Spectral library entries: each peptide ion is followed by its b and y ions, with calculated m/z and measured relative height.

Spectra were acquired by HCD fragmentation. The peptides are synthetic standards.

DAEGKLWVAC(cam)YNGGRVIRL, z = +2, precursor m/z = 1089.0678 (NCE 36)
132.102   2 y1, 187.071   20 b2, 288.203   5 y2, 316.114   15 b3, 373.135   14 b4,
401.287   5 y3, 500.355   10 y4, 501.230   19 b5, 614.314   45 b6, 770.500   6 y7,
782.414   15 y13²⁺, 800.394   13 b7, 838.956   10 y14²⁺, 899.462   11 b8, 903.004   8 y15²⁺,
931.515   53 y16²⁺, 970.499   4 b9, 996.036   5 y17²⁺, 1023.521   24 b18²⁺, 1031.554   100 y18²⁺,
1207.636   5 y10, 1278.674   9 y11, 1377.742   4 y12

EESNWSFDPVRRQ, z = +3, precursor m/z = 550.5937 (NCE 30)
147.076   5 y1, 259.092   7 b2, 328.204   100 y5²⁺, 385.717   5 y6²⁺, 459.251   22 y7²⁺,
502.767   90 y8²⁺, 595.807   54 y9²⁺, 652.828   16 y10²⁺, 655.400   6 y5, 696.344   50 y11²⁺,
752.352   2 b12²⁺, 760.866   5 y12²⁺

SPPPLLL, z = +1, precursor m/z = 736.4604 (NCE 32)
185.092   18 b2, 245.186   3 y2, 282.145   15 b3, 379.198   2 b4, 455.323   10 y4,
492.282   6 b5, 552.376   100 y5, 605.366   14 b6, 649.428   14 y6

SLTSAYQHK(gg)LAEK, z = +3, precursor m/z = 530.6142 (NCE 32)
147.113   17 y1, 201.123   32 b2, 276.155   9 y2, 302.171   4 b3, 347.193   16 y3,
420.240   4 y6²⁺, 460.277   12 y4, 484.270   2 y7²⁺, 565.801   20 y8²⁺, 601.320   24 y9²⁺,
644.836   40 y10²⁺, 657.844   1 b11²⁺, 695.360   100 y11²⁺, 702.414   17 y5, 751.902   3 y12²⁺,
839.473   30 y6, 967.532   11 y7, 1130.595   8 y8, 1201.632   3 y9

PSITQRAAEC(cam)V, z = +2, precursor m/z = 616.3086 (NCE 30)
118.086   15 y1, 185.092   61 b2, 278.117   67 y2, 298.176   26 b3, 399.224   8 b4,
413.233   9 b8²⁺, 477.754   27 b9²⁺, 557.769   50 b10²⁺, 683.383   12 b6, 705.335   21 y6,
754.421   15 b7, 825.458   34 b8, 833.393   25 y7, 934.441   100 y8, 954.500   65 b9,
1047.525   51 y9, 1114.531   6 b10, 1134.557   68 y10

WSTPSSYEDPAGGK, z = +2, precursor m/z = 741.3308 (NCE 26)
147.113   1 y1, 204.134   2 y2, 261.156   6 y3, 274.119   10 b2, 332.193   2 y4,
375.166   6 b3, 429.246   43 y5, 544.273   9 y6, 554.251   61 y11²⁺, 604.775   50 y12²⁺,
673.315   12 y7, 836.378   13 y8, 923.411   14 y9, 1010.443   15 y10, 1053.416   3 b9,
1107.495   100 y11, 1208.543   17 y12, 1295.575   13 y13

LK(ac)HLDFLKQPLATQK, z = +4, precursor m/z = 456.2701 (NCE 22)
147.113   2 y1, 275.171   2 y2, 284.197   5 b2, 325.187   36 b5²⁺, 329.200   43 y6²⁺,
376.219   18 y3, 389.229   18 b9³⁺, 398.721   7 b6²⁺, 421.256   20 b3, 421.580   40 b10³⁺,
430.247   1 y11³⁺, 447.256   100 y4, 455.263   8 b7²⁺, 457.277   7 y8²⁺, 459.275   19 b11³⁺,
467.942   4 y12³⁺, 482.954   8 b12³⁺, 513.628   6 y13³⁺, 513.819   8 y9²⁺, 519.311   19 b8²⁺,
559.323   3 b14³⁺, 560.340   9 y5, 570.330   26 y14³⁺, 583.340   23 b9²⁺, 587.353   26 y10²⁺,
631.866   18 b10²⁺, 644.867   19 y11²⁺, 649.367   5 b5, 657.393   45 y6, 688.408   7 b11²⁺,
723.927   2 b12²⁺, 774.451   2 b13²⁺, 796.435   8 b6, 909.519   21 b7, 1037.614   6 b8

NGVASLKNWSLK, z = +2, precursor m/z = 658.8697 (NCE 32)
147.113   29 y1, 172.072   84 b2, 260.197   16 y2, 271.140   92 b3, 342.177   11 b4,
347.229   13 y3, 429.209   3 b5, 488.285   11 y8²⁺, 523.803   32 y9²⁺, 533.308   13 y4,
573.338   13 y10²⁺, 601.848   18 y11²⁺, 647.351   29 y5, 775.446   32 y6, 784.431   5 b8,
888.530   18 y7, 975.562   47 y8, 1046.599   100 y9, 1057.542   5 b10, 1145.668   5 y10

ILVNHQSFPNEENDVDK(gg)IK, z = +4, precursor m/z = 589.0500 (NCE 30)
147.113   22 y1, 227.175   34 b2, 260.197   14 y2, 396.722   4 b7²⁺, 470.256   4 b8²⁺,
473.254   6 y7²⁺, 502.335   22 y3, 575.804   8 b10²⁺, 617.362   100 y4, 640.325   15 b11²⁺,
705.404   8 b6, 707.844   47 y11²⁺, 709.675   3 y17³⁺, 716.430   44 y5, 747.370   20 y18³⁺,
781.378   5 y12²⁺, 792.436   19 b7, 819.381   6 b14²⁺, 831.457   35 y6, 939.505   52 b8,
945.500   49 y7, 1074.543   15 y8, 1203.585   5 y9

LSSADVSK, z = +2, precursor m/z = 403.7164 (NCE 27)
147.113   4 y1, 201.123   23 b2, 234.145   13 y2, 333.213   9 y3, 448.240   7 y4,
519.277   11 y5, 606.309   81 y6, 693.341   100 y7

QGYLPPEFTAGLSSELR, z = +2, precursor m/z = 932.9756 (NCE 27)
186.087   3 b2, 288.203   2 y2, 349.151   34 b3, 462.235   10 b4, 559.287   2 b5,
591.310   2 y5, 653.836   2 y12²⁺, 702.362   100 y13²⁺, 758.904   4 y14²⁺, 761.415   3 y7,
832.452   2 y8, 933.500   17 y9, 1080.568   3 y10, 1209.611   1 y11, 1306.664   12 y12,
1403.717   60 y13, 1516.801   4 y14